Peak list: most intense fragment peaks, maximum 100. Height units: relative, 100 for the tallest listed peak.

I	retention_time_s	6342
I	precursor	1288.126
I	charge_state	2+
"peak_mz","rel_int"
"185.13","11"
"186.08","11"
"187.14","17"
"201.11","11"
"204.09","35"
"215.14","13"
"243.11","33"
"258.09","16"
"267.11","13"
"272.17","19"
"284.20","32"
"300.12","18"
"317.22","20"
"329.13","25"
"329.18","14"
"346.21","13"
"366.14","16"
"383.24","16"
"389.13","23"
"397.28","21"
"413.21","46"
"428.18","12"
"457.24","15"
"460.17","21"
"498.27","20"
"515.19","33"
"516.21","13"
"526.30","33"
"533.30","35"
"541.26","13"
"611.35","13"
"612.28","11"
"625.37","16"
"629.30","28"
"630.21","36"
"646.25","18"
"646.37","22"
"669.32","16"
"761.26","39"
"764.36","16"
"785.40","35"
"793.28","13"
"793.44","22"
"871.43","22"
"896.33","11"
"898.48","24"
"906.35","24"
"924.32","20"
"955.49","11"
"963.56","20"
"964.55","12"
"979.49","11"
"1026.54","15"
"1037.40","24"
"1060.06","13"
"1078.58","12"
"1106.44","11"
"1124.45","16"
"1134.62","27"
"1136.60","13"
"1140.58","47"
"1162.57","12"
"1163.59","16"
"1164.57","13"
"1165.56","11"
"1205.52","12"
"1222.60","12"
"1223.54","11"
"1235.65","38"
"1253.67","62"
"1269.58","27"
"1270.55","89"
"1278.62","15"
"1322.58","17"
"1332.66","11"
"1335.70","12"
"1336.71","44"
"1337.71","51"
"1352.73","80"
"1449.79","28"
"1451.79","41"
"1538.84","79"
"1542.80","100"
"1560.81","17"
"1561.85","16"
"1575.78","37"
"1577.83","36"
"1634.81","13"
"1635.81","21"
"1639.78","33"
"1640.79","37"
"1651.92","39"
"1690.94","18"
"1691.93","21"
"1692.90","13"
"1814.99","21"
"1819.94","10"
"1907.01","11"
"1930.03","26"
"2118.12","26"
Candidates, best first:
#1 MPC(+57.02)AE(+57.02)DYLSVVLNQLC(+57.02)VLHEK	moderate
#2 MPC(+57.02)AED(+57.02)YLSVVLNQLC(+57.02)VLHEK	very low
The doubt is over which residue is modified.
Protein's organism: Homo sapiens
Labelled peaks for the leading candidate: a2+ (201.11) | internal PC(+57.02)A (329.13) | b3+ (389.13) | y3+ (413.21) | b4+ (460.17) | internal PC(+57.02)AE(+57.02) (515.19) | y4+ (526.30) | y5+ (625.37) | b6+ (761.26) | y6+ (785.40) | internal PC(+57.02)AE(+57.02)DY (793.28) | a7+ (896.33) | y7+ (898.48) | b7+ (924.32) | y8+ (1026.54) | b8+ (1037.40) | b9-H2O+ (1106.44) | b9+ (1124.45) | y9+ (1140.58) | y19-NH3++ (1165.56) | b10-H2O+ (1205.52) | y20++ (1222.60) | y10-H2O+ (1235.65) | y10+ (1253.67) | b11+ (1322.58) | y11-NH3+ (1335.70) | y11+ (1352.73) | y12+ (1451.79) | y13+ (1538.84) | y14+ (1651.92) | y15+ (1814.99) | y16+ (1930.03)

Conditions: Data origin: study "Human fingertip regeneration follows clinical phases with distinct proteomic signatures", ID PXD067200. The sample analysed here came from Homo sapiens. The sample was digested using trypsin. The instrument used was Q Exactive HF.